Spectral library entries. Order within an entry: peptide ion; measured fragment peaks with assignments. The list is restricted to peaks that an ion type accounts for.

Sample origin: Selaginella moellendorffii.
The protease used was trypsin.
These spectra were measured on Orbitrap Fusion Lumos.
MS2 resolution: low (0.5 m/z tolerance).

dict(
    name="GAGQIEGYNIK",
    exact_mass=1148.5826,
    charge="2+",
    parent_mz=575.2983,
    msms={556.66: (100, "b6+"), 723.65: (93, "y6+"), 836.68: (77, "y7+"), 427.52: (41, "b5+"), 511.60: (41, "y9++"), 594.55: (35, "y5+"), 837.70: (24, "y7+ M+1"), 724.56: (24, "y6+ M+1")}
)
Confidence: firm

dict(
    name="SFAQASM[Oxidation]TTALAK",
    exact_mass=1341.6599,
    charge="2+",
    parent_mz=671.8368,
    msms={662.70: (100, "prec-H2O++"), 555.14: (63, "y11++"), 909.57: (59, "y9+"), 838.69: (54, "y8+"), 604.55: (17, "y6+"), 1037.65: (16, "y10+")}
)
Confidence: firm

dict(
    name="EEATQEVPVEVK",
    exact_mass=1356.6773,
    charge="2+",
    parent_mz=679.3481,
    msms={571.44: (100, "y5+"), 799.61: (42, "y7+"), 572.48: (42, "y5+ M+1"), 542.43: (41, "b5-NH3+"), 769.53: (40, "b7-H2O+"), 787.57: (37, "b7+"), 800.57: (18, "y7+ M+1"), 660.42: (17, "a6+"), 1099.80: (13, "y10+"), 652.62: (13, "y6-H2O+"), 927.68: (13, "y8+"), 550.65: (12, "y10++"), 541.40: (11, "b5-H2O+"), 1028.73: (11, "y9+")}
)
Confidence: firm